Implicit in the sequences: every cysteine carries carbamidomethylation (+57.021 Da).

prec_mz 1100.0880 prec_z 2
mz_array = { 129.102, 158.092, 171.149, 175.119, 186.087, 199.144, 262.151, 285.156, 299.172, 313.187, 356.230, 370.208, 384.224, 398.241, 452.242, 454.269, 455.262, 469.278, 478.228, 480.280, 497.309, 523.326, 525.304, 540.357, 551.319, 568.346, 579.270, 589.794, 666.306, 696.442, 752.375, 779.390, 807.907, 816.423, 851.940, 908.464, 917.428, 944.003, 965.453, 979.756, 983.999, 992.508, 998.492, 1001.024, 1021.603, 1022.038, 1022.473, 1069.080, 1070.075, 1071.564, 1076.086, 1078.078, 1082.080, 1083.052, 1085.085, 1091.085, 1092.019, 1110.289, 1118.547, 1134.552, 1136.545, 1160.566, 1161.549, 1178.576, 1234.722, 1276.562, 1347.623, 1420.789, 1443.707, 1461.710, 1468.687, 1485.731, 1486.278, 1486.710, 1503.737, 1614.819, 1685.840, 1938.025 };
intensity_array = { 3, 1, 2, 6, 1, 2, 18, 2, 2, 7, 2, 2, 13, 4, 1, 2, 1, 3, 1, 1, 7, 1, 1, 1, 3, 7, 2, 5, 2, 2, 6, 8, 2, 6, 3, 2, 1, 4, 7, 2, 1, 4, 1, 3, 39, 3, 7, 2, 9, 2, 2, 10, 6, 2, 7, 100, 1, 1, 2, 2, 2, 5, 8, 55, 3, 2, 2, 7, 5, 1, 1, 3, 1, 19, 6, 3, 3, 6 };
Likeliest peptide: VVNALAKPIDGRGEISTSESR (near certain, 99%)
Modified residues: none
Elemental formula: C92H159N29O33
Calculated mass: 2198.1655 Da
Share of listed intensity explained: 82%
Bonds covered: 14 of 20
Neutral mass: 2198.161 Da
Order taken from the database: P8-D10, G11-R12, G13-E14, S18-E19
Matched peaks: y1 = 175.119, y2 = 262.151, y4 = 478.228, y5 = 579.270, y6 = 666.306, y7 = 779.390, y9 = 965.453, y11 = 1178.576, y11^2 = 589.794, y14 = 1503.737, y14^2 = 752.375, y15^2 = 816.423, y16^2 = 851.940, y18^2 = 944.003, y19^2 = 1001.024, b2 = 199.144, b3 = 313.187, b4 = 384.224, b5 = 497.309, b6 = 568.346, b7 = 696.442, b10 = 1021.603, b12 = 1234.722, b14 = 1420.789, b19 = 1938.025, y1-NH3 = 158.092, y11-H2O = 1160.566, y11-NH3 = 1161.549, y14-H2O = 1485.731, y14-NH3 = 1486.710, y15-NH3 = 1614.819, y15-NH3^2 = 807.907, y16-NH3 = 1685.840, y19-NH3^2 = 992.508, b5-NH3 = 480.280, b6-NH3 = 551.319, a2 = 171.149, a4 = 356.230, parent-H2O^2 = 1091.085, NA internal = 186.087, VNA internal = 285.156, NAL internal = 299.172, NALA internal = 370.208, VNAL internal = 398.241, KPID internal = 454.269

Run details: In terms of species, the sample is from Lathyrus oleraceus. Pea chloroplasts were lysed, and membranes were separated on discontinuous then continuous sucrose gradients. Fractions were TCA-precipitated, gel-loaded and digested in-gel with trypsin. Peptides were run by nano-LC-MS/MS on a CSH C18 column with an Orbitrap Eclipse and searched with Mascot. Experimental condition: material: chloroplast membrane fraction; extract: sucrose gradient membrane fraction, in-gel tryptic digest. Proteins were digested with trypsin. The instrument used was Orbitrap Eclipse.